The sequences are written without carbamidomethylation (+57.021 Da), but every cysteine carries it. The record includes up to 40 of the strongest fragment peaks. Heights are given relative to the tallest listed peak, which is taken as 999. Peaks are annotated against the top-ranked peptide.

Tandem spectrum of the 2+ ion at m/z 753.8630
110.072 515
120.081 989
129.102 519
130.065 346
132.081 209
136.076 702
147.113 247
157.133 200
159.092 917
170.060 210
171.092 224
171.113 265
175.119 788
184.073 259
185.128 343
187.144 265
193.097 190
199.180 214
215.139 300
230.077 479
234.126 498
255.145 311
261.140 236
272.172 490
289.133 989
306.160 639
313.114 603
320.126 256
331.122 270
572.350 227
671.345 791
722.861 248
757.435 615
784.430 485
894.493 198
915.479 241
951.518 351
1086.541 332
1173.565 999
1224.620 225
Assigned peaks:
* 120.08 = Imm-F
* 159.09 = Imm-W
* 171.11 = IG internal
* 175.12 = y(1)
* 255.15 = y(2)-NH3
* 272.17 = y(2)
* 306.16 = a(2)
* 671.35 = y(6)
* 784.43 = y(7)
* 915.48 = y(8)
* 1086.54 = y(10)
* 1173.57 = y(11)
Proposed sequence: WFSGNMIGNEVPR 0.99
Mods: none
Precursor error: +1.9 ppm
Source protein: Nup53p-like protein (NCU02025, Q1K924)
Protein positions: 387-399
Protein's organism: Neurospora crassa

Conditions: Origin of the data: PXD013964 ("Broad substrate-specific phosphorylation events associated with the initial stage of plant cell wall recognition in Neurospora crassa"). Organism: Neurospora crassa. The sample: strain: FGSC 2489; genotype: wild type; medium: Vogel's salts, pre-grown on 2% sucrose; treatment: glucomannodextrins; dose: 2 mM; time: 2 minute. Protease used: trypsin. For these measurements the instrument was Q Exactive.